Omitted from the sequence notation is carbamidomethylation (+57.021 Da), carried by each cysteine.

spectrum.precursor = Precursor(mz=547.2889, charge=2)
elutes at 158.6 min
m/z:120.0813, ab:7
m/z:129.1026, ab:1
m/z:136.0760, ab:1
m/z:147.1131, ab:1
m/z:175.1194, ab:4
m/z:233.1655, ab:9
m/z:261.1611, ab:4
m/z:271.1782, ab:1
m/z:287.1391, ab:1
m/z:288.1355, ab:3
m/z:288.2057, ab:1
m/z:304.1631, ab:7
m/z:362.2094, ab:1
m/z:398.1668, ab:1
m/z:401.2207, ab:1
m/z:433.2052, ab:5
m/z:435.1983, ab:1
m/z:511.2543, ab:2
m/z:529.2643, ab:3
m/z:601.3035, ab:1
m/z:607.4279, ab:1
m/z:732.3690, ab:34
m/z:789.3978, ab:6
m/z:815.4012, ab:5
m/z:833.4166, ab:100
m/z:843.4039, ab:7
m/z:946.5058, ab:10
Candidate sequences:
- FLTWLEER 0.99
Molecular formula: C52H76N12O14
Calculated mass: 1092.5604 Da
Precursor error: +2.6 ppm
Matched intensity: 89%
Bonds covered: 6 of 7
Precursor neutral mass: 1092.563 Da
Fragment matches: y(1) = 175.1194, y(2) = 304.1631, y(3) = 433.2052, y(5) = 732.3690, y(6) = 833.4166, y(7) = 946.5058, b(2) = 261.1611, b(3) = 362.2094, y(2)-NH3 = 287.1391, y(4)-NH3 = 529.2643, y(6)-H2O = 815.4012, a(2) = 233.1655, TW internal = 288.1355, LTW internal = 401.2207, F immonium = 120.0813

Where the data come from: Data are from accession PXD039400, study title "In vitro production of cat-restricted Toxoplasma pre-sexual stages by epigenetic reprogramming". The study's record names Homo sapiens and Toxoplasma gondii RH. The sample: strain: RH AP2XII-1 mAID / AP2XI-2 mAID; material: infected human foreskin fibroblast cells; genotype: AP2XII-1 and AP2XI-2 conditional double knockdown (auxin-inducible degron); treatment: indole-3-acetic acid (AP2 depletion); time: 48 h; medium: DMEM with 10% fetal bovine serum. Protein cleavage by trypsin. Mass spectrometer: Q Exactive HF.